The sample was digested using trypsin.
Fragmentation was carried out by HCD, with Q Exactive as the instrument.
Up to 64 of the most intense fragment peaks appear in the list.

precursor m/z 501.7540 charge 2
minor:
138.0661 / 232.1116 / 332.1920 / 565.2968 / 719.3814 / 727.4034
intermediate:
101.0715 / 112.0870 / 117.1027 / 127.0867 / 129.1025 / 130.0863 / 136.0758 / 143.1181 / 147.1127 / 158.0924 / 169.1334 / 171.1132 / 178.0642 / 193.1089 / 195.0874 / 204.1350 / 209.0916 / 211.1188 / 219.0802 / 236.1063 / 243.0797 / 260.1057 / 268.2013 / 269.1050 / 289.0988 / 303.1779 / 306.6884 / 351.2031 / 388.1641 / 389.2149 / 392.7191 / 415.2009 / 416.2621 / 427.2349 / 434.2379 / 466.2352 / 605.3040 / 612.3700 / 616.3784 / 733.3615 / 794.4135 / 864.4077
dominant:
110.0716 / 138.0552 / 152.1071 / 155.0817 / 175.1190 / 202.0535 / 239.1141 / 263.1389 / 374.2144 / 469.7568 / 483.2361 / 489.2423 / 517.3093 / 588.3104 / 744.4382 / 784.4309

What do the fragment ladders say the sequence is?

Taking the precursor at m/z 501.7540 with its charge of 2+, we get a neutral mass of 1001.493 Da.

y series, C-terminal residue first, counted from water plus a proton (19.018):
y1 175.1190: +156.1012 = R
y2 303.1779: +128.0589 = Q
y3 374.2144: +71.0365 = A
y4 489.2423: +115.0279 = D
y5 588.3104: +99.0681 = V
y? 784.4309: +196.1205 = possibly P + V (order not shown)
From the last y ion to the whole peptide (MH+): 218.07 = possibly A + M(+15.99), or M + S (order not shown)

b series, read from the N-terminus, beginning at a proton (1.007):
b2 219.0802: +218.0729 = possibly A + M(+15.99), or M + S (order not shown)
b? 415.2009: +196.1207 = possibly P + V (order not shown)

Result: (218.0729 Da)(196.1207 Da)VDAQR, incomplete where a mass is shown.

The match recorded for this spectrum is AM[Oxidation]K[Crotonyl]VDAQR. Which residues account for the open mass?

The gap of 218.0729 is AM[Oxidation], calculated 218.073.
The gap of 196.1207 is K[Crotonyl], calculated 196.121.
Its calculated mass is 1001.496 Da, and the precursor gives 1001.493.

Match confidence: 99%
Fragment annotation: 175.12 -> y1 +R, 303.18 -> y2 +Q, 374.21 -> y3 +A, 489.24 -> y4 +D, 588.31 -> y5 +V, 784.43 -> y6 +K[Crotonyl], 392.72 -> y6²⁺, 466.24 -> y7²⁺ +M[Oxidation], 219.08 -> b2 +AM[Oxidation], 415.20 -> b3 +K[Crotonyl], 158.09 -> y1-NH3, 434.24 -> y7-CH4SO²⁺, 155.08 -> b2-CH4SO, 351.20 -> b3-CH4SO, 565.30 -> b5-CH4SO, 469.76 -> precursor-CH4SO²⁺, 101.07 -> immonium Q, 112.09 -> immonium R-NH3